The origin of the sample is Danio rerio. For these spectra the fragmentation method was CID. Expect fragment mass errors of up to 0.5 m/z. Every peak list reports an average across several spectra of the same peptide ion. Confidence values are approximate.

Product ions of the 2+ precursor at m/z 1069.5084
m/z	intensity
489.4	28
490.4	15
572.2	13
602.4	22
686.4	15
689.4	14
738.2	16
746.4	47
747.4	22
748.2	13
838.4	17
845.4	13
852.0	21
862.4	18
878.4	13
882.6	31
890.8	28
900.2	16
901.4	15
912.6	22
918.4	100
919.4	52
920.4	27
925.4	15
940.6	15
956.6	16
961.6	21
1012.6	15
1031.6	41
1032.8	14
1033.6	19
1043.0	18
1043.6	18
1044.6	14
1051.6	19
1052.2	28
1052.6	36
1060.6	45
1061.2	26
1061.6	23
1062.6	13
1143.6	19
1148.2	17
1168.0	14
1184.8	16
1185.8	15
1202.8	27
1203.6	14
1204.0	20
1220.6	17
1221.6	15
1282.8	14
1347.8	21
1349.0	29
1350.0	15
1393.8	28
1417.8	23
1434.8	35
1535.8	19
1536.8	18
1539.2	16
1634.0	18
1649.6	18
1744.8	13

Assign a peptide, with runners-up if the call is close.
DLESGTTSSTQIGDGSILNDK
Confidence: very high

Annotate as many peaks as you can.
y4 (489.4) | y5 (602.4) | b7-H2O (686.4) | y6 (689.4) | y7 (746.4) | y7 M+1 (747.4) | b9 (878.4) | y9 (918.4) | y9 M+1 (919.4) | b10-H2O (961.6) | y10 (1031.6) | precursor-H2O++ (1060.6) | b12 (1220.6) | b12 M+1 (1221.6) | y13 (1347.8) | y14-NH3 (1417.8) | y14 (1434.8) | y15 (1535.8) | b18-H2O (1744.8)

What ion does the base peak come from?
The ion observed at m/z 918.4 is y9. It represents the last 9 residues (GDGSILNDK), charge 1+.

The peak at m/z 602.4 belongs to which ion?
m/z 602.4 is due to y5, that is, the last 5 residues (ILNDK), charge 1+.

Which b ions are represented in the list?
b9 and b12.

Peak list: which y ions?
y4, y5, y6, y7, y9, y10, y13, y14 and y15.